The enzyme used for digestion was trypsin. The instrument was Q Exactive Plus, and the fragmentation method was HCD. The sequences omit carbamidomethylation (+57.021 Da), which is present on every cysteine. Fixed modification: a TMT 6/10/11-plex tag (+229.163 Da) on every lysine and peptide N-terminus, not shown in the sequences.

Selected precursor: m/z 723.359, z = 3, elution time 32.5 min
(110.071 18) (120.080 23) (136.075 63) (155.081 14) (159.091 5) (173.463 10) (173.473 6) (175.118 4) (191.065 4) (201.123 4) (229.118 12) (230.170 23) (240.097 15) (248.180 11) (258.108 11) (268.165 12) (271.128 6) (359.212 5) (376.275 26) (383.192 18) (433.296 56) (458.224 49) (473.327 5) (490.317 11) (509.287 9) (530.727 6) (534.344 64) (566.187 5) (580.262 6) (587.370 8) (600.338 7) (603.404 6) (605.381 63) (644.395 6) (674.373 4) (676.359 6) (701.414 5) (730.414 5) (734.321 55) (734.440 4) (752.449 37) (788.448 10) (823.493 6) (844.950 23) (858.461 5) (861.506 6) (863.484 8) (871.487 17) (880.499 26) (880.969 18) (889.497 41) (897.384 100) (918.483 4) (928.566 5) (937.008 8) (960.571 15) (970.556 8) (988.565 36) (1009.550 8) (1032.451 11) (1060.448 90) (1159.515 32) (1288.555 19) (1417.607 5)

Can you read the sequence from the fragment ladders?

The precursor m/z of 723.359 at charge 3+ translates to a neutral mass of 2167.055 Da.

Starting from water plus a proton (19.018), the y series reads from the C-terminus:
y1 376.275: +357.257 = K(+229.16)
y2 433.296: +57.021 = G
y3 534.344: +101.048 = T
y4 605.381: +71.037 = A
y5 752.449: +147.068 = F
y6 880.499: +128.050 = Q
y7 1009.550: +129.051 = E
Remaining mass between the last y ion and MH+: 1158.51 = a gap (residues unknown)

Starting from a proton (1.007), the b series reads from the N-terminus:
b1 359.212: +358.205 = E with the terminal +229.16
b 734.321: +375.109 = a gap (residues unknown)
b 897.384: +163.063 = Y
b 1060.448: +163.064 = Y
b 1159.515: +99.067 = V
b 1288.555: +129.040 = E

What the steps support is E[gap 375.109]YYVEQFATGK; they leave the rest open.

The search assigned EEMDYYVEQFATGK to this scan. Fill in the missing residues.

375.109 = EMD (calculated 375.110)
The peptide's calculated mass is 2167.055 Da.

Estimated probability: 0.99
Identified fragments: y(1) 376.275 | y(2) 433.296 | y(3) 534.344 | y(4) 605.381 | y(5) 752.449 | y(6) 880.499 | y(7) 1009.550 | b(1) 359.212 | b(4) 734.321 | b(5) 897.384 | b(6) 1060.448 | b(7) 1159.515 | b(8) 1288.555 | y(4)-H2O 587.370 | y(5)-H2O 734.440 | y(6)-NH3 863.484 | a(6) 1032.451 | internal-VE-CO 201.123 | internal-VE 229.118 | internal-EQ-H2O 240.097 | internal-EQ 258.108 | imm. F 120.080 | imm. Y 136.075 | whole tag 230.170